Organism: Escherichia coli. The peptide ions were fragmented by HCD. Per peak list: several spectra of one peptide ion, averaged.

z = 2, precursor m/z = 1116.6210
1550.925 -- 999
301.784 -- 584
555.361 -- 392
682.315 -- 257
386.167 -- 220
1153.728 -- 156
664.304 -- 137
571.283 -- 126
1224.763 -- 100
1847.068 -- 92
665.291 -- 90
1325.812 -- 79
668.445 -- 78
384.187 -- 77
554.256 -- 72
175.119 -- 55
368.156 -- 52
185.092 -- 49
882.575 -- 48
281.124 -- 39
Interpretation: SPNSPAQPQTAGTLTLLPVALR (confidence 0.99)
Mods: none
Formula: C98H166N28O31
Monoisotopic mass: 2231.2274 Da
Intensity explained: 81%
Taxon: Escherichia coli
Residues whose order the peaks leave open: S1-P2, N3-S4, P5-A6, P8-Q9, G12-L14, T15-L16, P18-L21
Marked peaks: 175.119 [y1+] | 185.092 [b2+] | 281.124 [b3-H2O+] | 368.156 [b4-H2O+] | 384.187 [int(SPAQ)] | 386.167 [b4+] | 554.256 [b6+] | 555.361 [y5+] | 664.304 [b7-H2O+] | 665.291 [b7-NH3+] | 668.445 [y6+] | 682.315 [b7+] | 882.575 [y8+] | 1153.728 [y11+] | 1224.763 [y12+] | 1325.812 [y13+] | 1550.925 [y15+] | 1847.068 [y18+]